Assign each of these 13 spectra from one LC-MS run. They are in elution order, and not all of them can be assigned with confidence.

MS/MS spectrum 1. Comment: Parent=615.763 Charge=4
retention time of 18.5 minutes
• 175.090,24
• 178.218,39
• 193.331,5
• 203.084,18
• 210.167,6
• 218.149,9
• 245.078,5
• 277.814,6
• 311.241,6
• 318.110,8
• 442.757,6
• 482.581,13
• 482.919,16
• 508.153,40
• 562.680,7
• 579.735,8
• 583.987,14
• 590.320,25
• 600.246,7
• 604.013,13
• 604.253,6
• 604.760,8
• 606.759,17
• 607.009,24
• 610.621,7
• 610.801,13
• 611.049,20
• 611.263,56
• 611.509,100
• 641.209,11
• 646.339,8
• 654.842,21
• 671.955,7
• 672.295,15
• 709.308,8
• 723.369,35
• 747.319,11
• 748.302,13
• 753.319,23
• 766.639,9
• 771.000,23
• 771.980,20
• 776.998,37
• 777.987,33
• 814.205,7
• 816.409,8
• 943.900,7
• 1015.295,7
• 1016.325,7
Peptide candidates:
1. MADEAGSEADHEGTHSTKRGHAK plus a calcium ion in place of two protons (+37.947 Da), site not determined	tentative, 40%
Precursor neutral mass: 2459.023 Da
Labelled peaks: a2 = 175.090, b2 = 203.084, y2 = 218.149, b3 = 318.110, y8 2+ = 442.757, y13 3+ = 482.581, y13 3+ M+1 = 482.919, y11 2+ = 590.320, parent-H2O 4+ = 611.263, parent-NH3 4+ = 611.509, b12 2+ = 641.209, y12 2+ = 654.842, y13 2+ = 723.369, b21 3+ = 748.302, y21 3+ = 753.319, b22 3+ = 771.980, y22 3+ = 776.998, y15 2+ = 816.409, b10 = 1015.295

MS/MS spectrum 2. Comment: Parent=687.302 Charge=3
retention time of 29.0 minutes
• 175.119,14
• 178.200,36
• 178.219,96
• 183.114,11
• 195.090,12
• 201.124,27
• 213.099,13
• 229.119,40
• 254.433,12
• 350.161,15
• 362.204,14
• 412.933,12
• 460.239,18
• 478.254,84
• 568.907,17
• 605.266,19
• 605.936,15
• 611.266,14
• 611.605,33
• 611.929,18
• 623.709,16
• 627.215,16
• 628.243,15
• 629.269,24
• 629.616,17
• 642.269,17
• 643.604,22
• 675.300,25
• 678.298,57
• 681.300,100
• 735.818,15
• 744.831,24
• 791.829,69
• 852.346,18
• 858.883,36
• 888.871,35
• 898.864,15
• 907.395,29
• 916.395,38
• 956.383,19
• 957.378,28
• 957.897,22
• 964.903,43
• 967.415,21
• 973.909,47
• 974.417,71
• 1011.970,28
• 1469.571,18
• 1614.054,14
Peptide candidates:
1. LDDDLEHQGGHVLDHGHK, carrying a calcium ion in place of two protons (+37.947 Da) at an undetermined site	tentative, 40%
Precursor neutral mass: 2058.884 Da
Labelled peaks: internal-GH = 195.090, a2 = 201.124, b2 = 229.119, y4 = 478.254, y16 3+ = 611.266, b11 2+ = 628.243, parent-H2O 3+ = 681.300, y13-H2O 2+ = 735.818, y13 2+ = 744.831, b14 2+ = 791.829, y15 2+ = 858.883, b16 2+ = 888.871, y16-H2O 2+ = 907.395, y16 2+ = 916.395, y17-H2O 2+ = 964.903, y17 2+ = 973.909, y17 2+ M+1 = 974.417

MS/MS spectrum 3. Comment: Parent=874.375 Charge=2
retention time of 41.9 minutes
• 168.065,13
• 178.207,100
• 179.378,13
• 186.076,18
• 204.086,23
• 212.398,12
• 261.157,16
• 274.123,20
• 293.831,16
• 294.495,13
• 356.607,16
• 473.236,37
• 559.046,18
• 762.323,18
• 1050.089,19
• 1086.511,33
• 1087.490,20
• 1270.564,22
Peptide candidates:
1. LC[+57.0215]M[+15.9949]GPSPNLC[+57.0215]EPN[+0.9840]NK	good, 85%
Elemental formula: C70H114N20O26S3 | Monoisotopic mass: 1746.7375 Da | Precursor neutral mass: 1746.735 Da
Labelled peaks: y2 = 261.157, b2 = 274.123, y4 = 473.236, y6 = 762.323, y9 = 1086.511, y11 = 1270.564

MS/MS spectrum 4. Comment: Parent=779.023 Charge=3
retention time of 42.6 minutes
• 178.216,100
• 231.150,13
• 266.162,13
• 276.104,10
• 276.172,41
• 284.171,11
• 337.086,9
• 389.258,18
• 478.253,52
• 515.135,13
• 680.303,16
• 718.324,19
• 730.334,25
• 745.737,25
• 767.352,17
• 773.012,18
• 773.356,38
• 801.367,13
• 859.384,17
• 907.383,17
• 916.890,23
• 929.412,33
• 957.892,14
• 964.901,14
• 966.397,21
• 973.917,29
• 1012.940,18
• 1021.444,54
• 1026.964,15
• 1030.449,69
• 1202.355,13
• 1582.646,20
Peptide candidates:
1. FKLDDDLEHQGGHVLDHGHK with a calcium ion in place of two protons (+37.947 Da); the site is not settled	tentative, 40%
Precursor neutral mass: 2334.047 Da
Labelled peaks: y2-H2O = 266.162, b2 = 276.172, y2 = 284.171, b3 = 389.258, y4 = 478.253, y12 2+ = 680.303, parent-H2O 3+ = 773.012, parent-NH3 3+ = 773.356, y14 2+ = 801.367, y16-H2O 2+ = 907.383, b16 2+ = 929.412, y17-H2O 2+ = 964.901, y17 2+ = 973.917, y18-H2O 2+ = 1021.444, y18 2+ = 1030.449

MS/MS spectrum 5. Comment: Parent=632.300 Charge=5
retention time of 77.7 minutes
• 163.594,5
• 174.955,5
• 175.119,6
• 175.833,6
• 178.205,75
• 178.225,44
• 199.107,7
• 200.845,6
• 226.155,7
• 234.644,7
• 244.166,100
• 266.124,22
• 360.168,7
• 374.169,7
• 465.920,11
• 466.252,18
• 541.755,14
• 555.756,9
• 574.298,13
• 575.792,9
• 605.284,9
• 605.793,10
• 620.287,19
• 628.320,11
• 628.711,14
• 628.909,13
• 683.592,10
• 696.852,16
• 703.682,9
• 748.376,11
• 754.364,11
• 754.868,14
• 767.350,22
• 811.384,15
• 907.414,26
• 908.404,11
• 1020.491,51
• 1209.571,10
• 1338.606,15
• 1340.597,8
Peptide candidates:
1. HQPQEFPT[-18.0106]YVEPTNDEIC[+57.0215]EAFRKDPK	speculative, 35%
Precursor neutral mass: 3156.464 Da
Labelled peaks: y2-H2O = 226.155, y2 = 244.166, b2 = 266.124, internal-EFP = 374.169, b9 2+ = 555.756, y9 2+ = 575.792, b10 2+ = 605.284, b5 = 620.287, y11 2+ = 696.852, y12 2+ = 754.364, y12 2+ M+1 = 754.868, b6 = 767.350, y13 2+ = 811.384, b10 = 1209.571, b11 = 1338.606

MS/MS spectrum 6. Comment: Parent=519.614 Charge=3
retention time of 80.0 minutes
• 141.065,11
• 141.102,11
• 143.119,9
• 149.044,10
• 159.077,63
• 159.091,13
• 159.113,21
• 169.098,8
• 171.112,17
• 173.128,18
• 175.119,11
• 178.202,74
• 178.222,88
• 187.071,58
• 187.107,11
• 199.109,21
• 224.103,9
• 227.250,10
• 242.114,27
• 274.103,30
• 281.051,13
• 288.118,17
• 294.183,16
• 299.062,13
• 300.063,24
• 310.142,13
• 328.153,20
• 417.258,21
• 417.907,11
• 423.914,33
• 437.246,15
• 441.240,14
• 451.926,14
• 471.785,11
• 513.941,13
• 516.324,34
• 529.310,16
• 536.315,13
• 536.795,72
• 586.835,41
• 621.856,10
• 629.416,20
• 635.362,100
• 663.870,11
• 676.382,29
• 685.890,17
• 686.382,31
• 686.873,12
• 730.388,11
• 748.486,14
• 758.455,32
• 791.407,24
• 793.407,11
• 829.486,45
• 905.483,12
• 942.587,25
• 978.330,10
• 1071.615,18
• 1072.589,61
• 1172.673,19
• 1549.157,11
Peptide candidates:
1. DATPTELAELVNKR	firm, 99%
Elemental formula: C66H113N19O24 | Monoisotopic mass: 1555.8206 Da | Precursor neutral mass: 1555.820 Da
Labelled peaks: a2 = 159.077, y1 = 175.119, b2 = 187.071, b3 = 288.118, internal-PTE-H2O = 310.142, internal-PTE = 328.153, y3 = 417.258, y11 3+ = 423.914, y8 2+ = 471.785, parent-NH3 3+ = 513.941, y4 = 516.324, y9 2+ = 536.315, y10 2+ = 586.835, y5 = 629.416, y11 2+ = 635.362, y12 2+ = 685.890, y6 = 758.455, y7 = 829.486, y8 = 942.587, y9 = 1071.615, y10 = 1172.673

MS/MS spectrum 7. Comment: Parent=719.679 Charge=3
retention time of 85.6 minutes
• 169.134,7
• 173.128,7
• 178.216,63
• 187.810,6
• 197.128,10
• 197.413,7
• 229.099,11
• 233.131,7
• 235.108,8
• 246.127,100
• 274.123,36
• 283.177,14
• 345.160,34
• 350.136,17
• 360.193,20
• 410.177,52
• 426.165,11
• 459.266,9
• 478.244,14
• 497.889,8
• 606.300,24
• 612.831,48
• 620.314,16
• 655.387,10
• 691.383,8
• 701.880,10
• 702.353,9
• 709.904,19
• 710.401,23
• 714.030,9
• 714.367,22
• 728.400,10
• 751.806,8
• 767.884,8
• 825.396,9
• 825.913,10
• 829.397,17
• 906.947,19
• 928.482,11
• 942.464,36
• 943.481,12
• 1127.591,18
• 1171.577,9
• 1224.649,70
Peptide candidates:
1. C[+57.0215]LAYDFYPGKIDVHW[+15.9949]TR	fair, 70%
Precursor neutral mass: 2156.015 Da
Labelled peaks: internal-AY = 235.108, a2 = 246.127, b2 = 274.123, internal-PGK = 283.177, b3 = 345.160, internal-AYD = 350.136, internal-YDF = 426.165, y3 = 478.244, y10 2+ = 612.831, y5 = 714.367, y12 2+ = 767.884, y13 2+ = 825.396, y6 = 829.397, y14 2+ = 906.947, y7 = 942.464, y9 = 1127.591, y10 = 1224.649

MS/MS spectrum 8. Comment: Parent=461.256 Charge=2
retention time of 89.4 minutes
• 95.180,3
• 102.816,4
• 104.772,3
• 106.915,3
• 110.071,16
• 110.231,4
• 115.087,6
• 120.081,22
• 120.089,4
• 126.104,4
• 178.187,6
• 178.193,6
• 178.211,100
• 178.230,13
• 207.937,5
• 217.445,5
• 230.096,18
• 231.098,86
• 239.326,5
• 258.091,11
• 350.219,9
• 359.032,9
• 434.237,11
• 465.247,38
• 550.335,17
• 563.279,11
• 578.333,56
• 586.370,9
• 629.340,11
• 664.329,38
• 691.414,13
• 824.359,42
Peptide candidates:
1. IDVHLLPD	speculative, 30%
Precursor neutral mass: 920.497 Da
Labelled peaks: imm H = 110.071, y2 = 231.098, internal-VHL = 350.219, b4 = 465.247, a5 = 550.335, b5 = 578.333, b6 = 691.414

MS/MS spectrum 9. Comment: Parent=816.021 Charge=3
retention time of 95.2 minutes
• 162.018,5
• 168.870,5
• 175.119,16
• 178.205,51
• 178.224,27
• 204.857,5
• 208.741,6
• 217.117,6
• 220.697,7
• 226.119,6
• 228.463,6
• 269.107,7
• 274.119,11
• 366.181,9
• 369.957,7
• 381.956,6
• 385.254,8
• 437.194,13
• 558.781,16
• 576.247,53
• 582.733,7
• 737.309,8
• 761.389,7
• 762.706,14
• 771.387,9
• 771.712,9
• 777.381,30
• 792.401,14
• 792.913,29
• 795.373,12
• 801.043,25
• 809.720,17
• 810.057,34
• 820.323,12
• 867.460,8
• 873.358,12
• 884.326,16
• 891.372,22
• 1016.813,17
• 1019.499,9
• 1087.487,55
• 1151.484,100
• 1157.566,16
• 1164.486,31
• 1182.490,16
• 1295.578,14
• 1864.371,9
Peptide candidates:
1. MHSVN[+0.9840]GYTFGSLPGLSM[+15.9949]C[+57.0215]AEDR	fair, 80%
Precursor neutral mass: 2445.041 Da
Labelled peaks: y1 = 175.119, b2 = 269.107, b4-H2O = 437.194, y10 2+ = 576.247, y7-CH4SO = 820.323, b8-H2O = 873.358, y7 = 884.326, b8 = 891.372, y10-CH4SO = 1087.487, y10 = 1151.484, b11-H2O = 1164.486, b11 = 1182.490, b12 = 1295.578

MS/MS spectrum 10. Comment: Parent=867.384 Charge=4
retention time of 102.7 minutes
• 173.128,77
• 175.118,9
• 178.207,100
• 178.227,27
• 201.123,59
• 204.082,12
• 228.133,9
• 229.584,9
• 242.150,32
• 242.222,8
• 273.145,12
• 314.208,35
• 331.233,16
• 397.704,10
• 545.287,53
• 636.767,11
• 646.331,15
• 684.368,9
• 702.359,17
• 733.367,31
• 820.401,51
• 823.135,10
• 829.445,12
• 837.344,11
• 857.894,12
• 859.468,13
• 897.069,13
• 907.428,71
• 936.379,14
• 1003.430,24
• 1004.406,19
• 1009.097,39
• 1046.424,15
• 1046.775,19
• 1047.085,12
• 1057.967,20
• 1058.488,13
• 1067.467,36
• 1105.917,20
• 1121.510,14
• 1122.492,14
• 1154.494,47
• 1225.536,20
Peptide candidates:
1. SLLQPNKFGGTIC[+57.0215]SGDVWDQASC[+57.0215]SSSTPC[+57.0215]IR plus a calcium ion in place of two protons (+37.947 Da), site not determined	tentative, 40%
Precursor neutral mass: 3465.507 Da
Labelled peaks: a2 = 173.128, y1 = 175.118, b2 = 201.123, internal-LQ = 242.150, y4 2+ = 273.145, b3 = 314.208, y4 = 545.287, y5 = 646.331, y6 = 733.367, y7 = 820.401, y8 = 907.428, y27 3+ = 1009.097, y9 = 1067.467, y19 2+ = 1105.917, b20 2+ = 1121.510, y10 = 1154.494, y11 = 1225.536

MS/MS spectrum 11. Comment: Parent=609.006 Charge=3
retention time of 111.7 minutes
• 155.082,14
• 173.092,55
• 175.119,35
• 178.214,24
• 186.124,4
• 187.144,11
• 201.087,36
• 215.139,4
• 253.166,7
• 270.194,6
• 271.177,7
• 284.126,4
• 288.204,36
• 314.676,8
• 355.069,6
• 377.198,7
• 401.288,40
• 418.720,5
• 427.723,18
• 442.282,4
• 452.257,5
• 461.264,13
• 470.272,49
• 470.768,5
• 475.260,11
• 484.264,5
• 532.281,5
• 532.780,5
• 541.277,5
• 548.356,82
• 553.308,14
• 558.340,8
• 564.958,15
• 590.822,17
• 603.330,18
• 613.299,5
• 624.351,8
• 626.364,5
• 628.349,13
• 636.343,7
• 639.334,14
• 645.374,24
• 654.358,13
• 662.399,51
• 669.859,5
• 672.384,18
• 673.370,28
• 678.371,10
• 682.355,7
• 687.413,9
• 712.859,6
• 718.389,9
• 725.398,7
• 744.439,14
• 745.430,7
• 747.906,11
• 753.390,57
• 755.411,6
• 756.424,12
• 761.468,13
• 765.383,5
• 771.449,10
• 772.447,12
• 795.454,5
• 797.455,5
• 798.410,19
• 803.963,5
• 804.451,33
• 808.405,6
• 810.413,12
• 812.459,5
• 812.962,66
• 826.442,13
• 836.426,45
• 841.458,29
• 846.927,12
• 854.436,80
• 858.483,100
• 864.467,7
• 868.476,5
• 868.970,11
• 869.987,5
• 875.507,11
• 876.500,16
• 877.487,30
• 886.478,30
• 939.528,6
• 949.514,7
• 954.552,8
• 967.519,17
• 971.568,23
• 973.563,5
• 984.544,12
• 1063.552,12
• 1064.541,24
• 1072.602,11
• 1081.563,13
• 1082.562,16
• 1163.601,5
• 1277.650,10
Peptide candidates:
1. AELRPGETLN[-17.0265]VNFLLR	tentative, 50%
2. AELRPGETLNVN[-17.0265]FLLR	speculative, 25%
The site of the modification is ambiguous.
Precursor neutral mass: 1823.996 Da
Labelled peaks (first sequence): internal-PG = 155.082, a2 = 173.092, y1 = 175.119, internal-TL-CO = 187.144, b2 = 201.087, internal-TL = 215.139, y2-H2O = 270.194, y2-NH3 = 271.177, internal-PGE = 284.126, y2 = 288.204, b7 2+ = 377.198, y3 = 401.288, b8-H2O 2+ = 418.720, b8 2+ = 427.723, b4-H2O = 452.257, b4 = 470.272, b9-H2O 2+ = 475.260, b9 2+ = 484.264, y4 = 548.356, parent-NH3 3+ = 603.330, b6 = 624.351, b12 2+ = 639.334, y5-NH3 = 645.374, y5 = 662.399, y12-NH3 2+ = 669.859, y12 2+ = 678.371, b13 2+ = 712.859, a7 = 725.398, y6-NH3 = 744.439, y13-NH3 2+ = 747.906, b7 = 753.390, y13 2+ = 756.424, y6 = 761.468, y14-H2O 2+ = 803.963, y14-NH3 2+ = 804.451, y14 2+ = 812.962, a8 = 826.442, b8-H2O = 836.426, y7-NH3 = 841.458, b8 = 854.436, y7 = 858.483, y15-H2O 2+ = 868.476, y15-NH3 2+ = 868.970, y15 2+ = 877.487, a9 = 939.528, b9-H2O = 949.514, b9 = 967.519, y8 = 971.568, b10 = 1064.541, b11 = 1163.601, b12 = 1277.650

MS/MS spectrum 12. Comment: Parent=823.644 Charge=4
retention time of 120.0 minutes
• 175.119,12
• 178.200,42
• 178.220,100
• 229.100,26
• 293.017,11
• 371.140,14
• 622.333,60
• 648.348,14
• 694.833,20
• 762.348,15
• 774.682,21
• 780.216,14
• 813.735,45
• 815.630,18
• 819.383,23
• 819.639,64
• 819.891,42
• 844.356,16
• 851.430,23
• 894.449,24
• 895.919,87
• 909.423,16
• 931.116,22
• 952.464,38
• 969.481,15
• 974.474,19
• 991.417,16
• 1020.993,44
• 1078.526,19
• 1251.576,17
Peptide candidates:
1. C[+57.0215]LN[-17.0265]NQQLHFLHIGSC[+57.0215]QDGRQLEWGLER	speculative, 20%
2. C[+57.0215]LNN[-17.0265]QQLHFLHIGSC[+57.0215]QDGRQLEWGLER	speculative, 5%
3. C[+57.0215]LNNQ[-17.0265]QLHFLHIGSC[+57.0215]QDGRQLEWGLER	speculative, 5%
4. C[+57.0215]LNNQQ[-17.0265]LHFLHIGSC[+57.0215]QDGRQLEWGLER	speculative, 5%
The site of the modification is ambiguous.
Precursor neutral mass: 3290.547 Da
Labelled peaks (first sequence): y1 = 175.119, b3 = 371.140, y10 2+ = 622.333, b11 2+ = 694.833, parent-NH3 4+ = 819.383, parent-NH3 4+ M+1 = 819.639, parent-NH3 4+ M+2 = 819.891, y15 2+ = 895.919, y16 2+ = 952.464, y24 3+ = 974.474, y17 2+ = 1020.993

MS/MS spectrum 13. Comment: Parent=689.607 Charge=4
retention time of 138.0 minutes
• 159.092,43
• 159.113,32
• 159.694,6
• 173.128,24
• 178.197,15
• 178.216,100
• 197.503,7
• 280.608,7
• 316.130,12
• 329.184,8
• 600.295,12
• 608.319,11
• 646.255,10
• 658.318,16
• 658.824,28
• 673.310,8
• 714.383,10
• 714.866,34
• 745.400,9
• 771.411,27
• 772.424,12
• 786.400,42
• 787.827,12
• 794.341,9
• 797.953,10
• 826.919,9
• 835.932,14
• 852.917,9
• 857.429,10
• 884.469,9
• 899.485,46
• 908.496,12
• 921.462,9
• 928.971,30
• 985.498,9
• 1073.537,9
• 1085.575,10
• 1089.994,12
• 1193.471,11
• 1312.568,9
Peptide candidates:
1. SVGGKEDLIWELLNQAQEHFGKD[+14.0157]K	speculative, 20%
2. SVGGKEDLIWELLNQAQEHFGK[+14.0157]DK	speculative, 15%
The site of the modification is ambiguous.
Precursor neutral mass: 2754.399 Da
Labelled peaks (first sequence): imm W = 159.092, a2 = 159.113, internal-WE = 316.130, y11 2+ = 658.318, b7 = 673.310, y12 2+ = 714.866, y6 = 745.400, y13 2+ = 771.411, b8 = 786.400, y14-H2O 2+ = 826.919, y14 2+ = 835.932, y7-NH3 = 857.429, b9 = 899.485, y15 2+ = 928.971, y16 2+ = 985.498, y9 = 1073.537, b10 = 1085.575

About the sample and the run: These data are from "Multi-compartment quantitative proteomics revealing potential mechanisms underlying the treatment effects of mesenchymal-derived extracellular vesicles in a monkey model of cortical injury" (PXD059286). The biological material was derived from Macaca mulatta. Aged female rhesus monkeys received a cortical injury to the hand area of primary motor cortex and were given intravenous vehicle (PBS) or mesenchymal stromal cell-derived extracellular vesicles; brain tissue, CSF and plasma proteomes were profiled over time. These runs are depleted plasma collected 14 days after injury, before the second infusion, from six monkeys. Experimental condition: material: depleted plasma; health: cortical injury of primary motor cortex; time: 14 days after injury (before second infusion). Peptides were generated by digestion with trypsin. The instrument in this experiment was Orbitrap Fusion Lumos; ions were fragmented by HCD.